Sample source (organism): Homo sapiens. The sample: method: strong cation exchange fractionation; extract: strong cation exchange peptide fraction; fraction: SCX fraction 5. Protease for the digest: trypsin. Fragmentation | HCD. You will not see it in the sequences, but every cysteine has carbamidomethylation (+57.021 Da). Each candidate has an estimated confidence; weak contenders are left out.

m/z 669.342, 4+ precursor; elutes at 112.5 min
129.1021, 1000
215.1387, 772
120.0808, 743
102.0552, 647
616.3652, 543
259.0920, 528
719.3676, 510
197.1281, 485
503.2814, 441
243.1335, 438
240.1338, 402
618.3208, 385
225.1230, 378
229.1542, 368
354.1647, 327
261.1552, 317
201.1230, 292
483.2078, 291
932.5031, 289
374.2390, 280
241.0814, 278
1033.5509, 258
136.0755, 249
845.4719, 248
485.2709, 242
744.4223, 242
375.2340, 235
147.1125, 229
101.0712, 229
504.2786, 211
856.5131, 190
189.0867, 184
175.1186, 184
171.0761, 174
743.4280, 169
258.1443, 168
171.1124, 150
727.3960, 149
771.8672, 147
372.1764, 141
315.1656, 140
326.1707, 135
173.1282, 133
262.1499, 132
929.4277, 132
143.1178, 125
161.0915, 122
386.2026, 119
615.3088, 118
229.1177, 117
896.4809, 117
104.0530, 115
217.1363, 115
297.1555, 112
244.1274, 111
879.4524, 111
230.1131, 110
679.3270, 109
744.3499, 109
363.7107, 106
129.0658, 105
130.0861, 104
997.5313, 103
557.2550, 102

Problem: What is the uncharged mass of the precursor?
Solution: That works out to 2673.339 Da: (m/z − 1.00728) × 4.

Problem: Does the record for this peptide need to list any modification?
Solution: Nope.

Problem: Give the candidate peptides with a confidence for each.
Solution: {"ELEELSERLEEAGGVTSTQIELNK": 0.99}

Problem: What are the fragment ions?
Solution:
y1 +K: 147.1125
y2 +N: 261.1552
y3 +L: 374.2390
y4 +E: 503.2814
y5 +I: 616.3652
y6 +Q: 744.4223
y7 +T: 845.4719
y8 +S: 932.5031
y9 +T: 1033.5509
b2 +EL: 243.1335
b3 +E: 372.1764
b11++: 679.3270
b14++ +AGG: 771.8672
y1-H2O: 129.1021
y1-NH3: 130.0861
y2-NH3: 244.1274
y4-H2O: 485.2709
y6-NH3: 727.3960
y6-H2O++: 363.7107
b2-H2O: 225.1230
b3-H2O: 354.1647
b4-H2O: 483.2078
a1: 102.0552
a2: 215.1387
internal AG: 129.0658
internal TS-CO: 161.0915
internal TS-H2O: 171.0761
internal LS-CO: 173.1282
internal TS: 189.0867
internal LS: 201.1230
internal TQ: 230.1131
internal GVT-H2O: 240.1338
internal EE-H2O: 241.0814
internal GVT: 258.1443
internal EE: 259.0920
internal GGVT: 315.1656
imm Q: 101.0712

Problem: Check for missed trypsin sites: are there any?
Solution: The number of missed sites is 1: after R8.

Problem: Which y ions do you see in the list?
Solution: y1, y2, y3, y4, y5, y6, y7, y8 and y9.

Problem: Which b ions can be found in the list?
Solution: b2, b3, b11 and b14.

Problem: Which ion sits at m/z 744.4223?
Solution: Peak m/z 744.4223 -> y6: the last 6 residues (QIELNK), charge 1+.